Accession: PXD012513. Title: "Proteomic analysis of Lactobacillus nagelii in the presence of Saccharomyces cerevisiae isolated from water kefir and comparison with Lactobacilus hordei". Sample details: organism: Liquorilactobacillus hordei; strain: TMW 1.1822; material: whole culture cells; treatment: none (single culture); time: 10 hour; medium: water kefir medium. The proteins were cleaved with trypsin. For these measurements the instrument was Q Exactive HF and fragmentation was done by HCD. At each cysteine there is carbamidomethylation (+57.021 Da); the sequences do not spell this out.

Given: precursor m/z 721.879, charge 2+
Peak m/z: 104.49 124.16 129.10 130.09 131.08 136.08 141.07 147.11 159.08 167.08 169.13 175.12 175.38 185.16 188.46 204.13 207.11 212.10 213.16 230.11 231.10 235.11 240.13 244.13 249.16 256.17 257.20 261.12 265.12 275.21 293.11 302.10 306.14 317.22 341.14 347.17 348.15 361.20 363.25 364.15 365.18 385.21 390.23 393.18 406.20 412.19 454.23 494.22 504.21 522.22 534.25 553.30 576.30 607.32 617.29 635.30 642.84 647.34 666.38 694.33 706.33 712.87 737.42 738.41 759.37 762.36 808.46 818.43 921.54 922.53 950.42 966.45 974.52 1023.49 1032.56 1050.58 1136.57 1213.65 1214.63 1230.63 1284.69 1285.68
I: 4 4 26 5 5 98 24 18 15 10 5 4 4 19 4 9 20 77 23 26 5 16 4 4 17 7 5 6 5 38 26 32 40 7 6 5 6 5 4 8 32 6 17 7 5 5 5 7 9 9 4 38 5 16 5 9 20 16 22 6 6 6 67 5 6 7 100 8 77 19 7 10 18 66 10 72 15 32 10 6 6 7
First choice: GTAYELAAIYDKK, confident, 99%
Intensity explained: 69%; Bonds covered: 11 of 12; Protein match: Phenylalanine--tRNA ligase beta subunit (pheT, A0A3Q8C9C8); Measured neutral mass: 1441.743 Da; Residues whose order the peaks leave open: G1-T2
Fragment matches: [(129.10, "y1-H2O"), (130.09, "y1-NH3"), (131.08, "a2"), (136.08, "immonium Y"), (141.07, "b2-H2O"), (147.11, "y1"), (159.08, "b2"), (207.11, "int(AY-CO)"), (212.10, "b3-H2O"), (230.11, "b3"), (235.11, "int(AY)"), (244.13, "int(DK)"), (256.17, "int(LAA)"), (257.20, "y2-H2O"), (265.12, "int(YE-CO)"), (275.21, "y2"), (293.11, "int(YE)"), (364.15, "int(AYE)"), (365.18, "a4"), (385.21, "int(ELAA)"), (390.23, "y3"), (393.18, "b4"), (406.20, "int(YEL)"), (494.22, "a5"), (504.21, "b5-H2O"), (522.22, "b5"), (553.30, "y4"), (607.32, "y10^2"), (617.29, "b6-H2O"), (635.30, "b6"), (642.84, "y11^2"), (666.38, "y5"), (706.33, "b7"), (712.87, "prec-H2O^2"), (737.42, "y6"), (759.37, "b8-H2O"), (808.46, "y7"), (921.54, "y8"), (1032.56, "y9-H2O"), (1050.58, "y9"), (1213.65, "y10"), (1284.69, "y11")]
Probable co-eluting peptide: LVAGQGVGDETVIGK, charge 2, m/z 721.89; its peaks: y2 204.13, b2 213.16, y3 317.22, y8 818.43, y10 974.52, y13 1230.63